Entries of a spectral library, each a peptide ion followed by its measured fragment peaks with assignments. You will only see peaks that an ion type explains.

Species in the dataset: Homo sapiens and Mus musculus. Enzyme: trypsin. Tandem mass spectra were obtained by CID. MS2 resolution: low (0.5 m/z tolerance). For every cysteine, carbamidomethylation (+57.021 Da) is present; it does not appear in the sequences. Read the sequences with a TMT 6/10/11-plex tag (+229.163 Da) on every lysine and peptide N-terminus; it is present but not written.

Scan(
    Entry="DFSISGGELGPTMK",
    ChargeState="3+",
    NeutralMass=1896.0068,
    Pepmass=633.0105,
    mz_values=np.array([353.19, 376.12, 377.07, 438.27, 447.14, 507.15, 511.64, 568.45, 596.87, 626.89, 692.24, 693.08, 705.35, 706.36, 752.43, 761.27, 762.25, 776.64, 875.43, 1022.30, 1135.39]),
    intensity_values=np.array([413, 375, 73, 116, 83, 112, 117, 466, 1000, 475, 157, 90, 644, 116, 394, 151, 484, 66, 69, 148, 120]),
    ion=["y4 2+", "y1", "y1 isotope", "y6 2+ or b7-H2O 2+", "b7 2+", "y2", "b8 2+", "b9 2+", "b10 2+", "precursor-H2O 3+", "b4", "b4 isotope", "y4", "y4 isotope", "b13-H2O 2+", "b5-H2O or b13 2+", "y5", "y13 2+", "y6", "b8", "b9"]
)
P(correct): 99%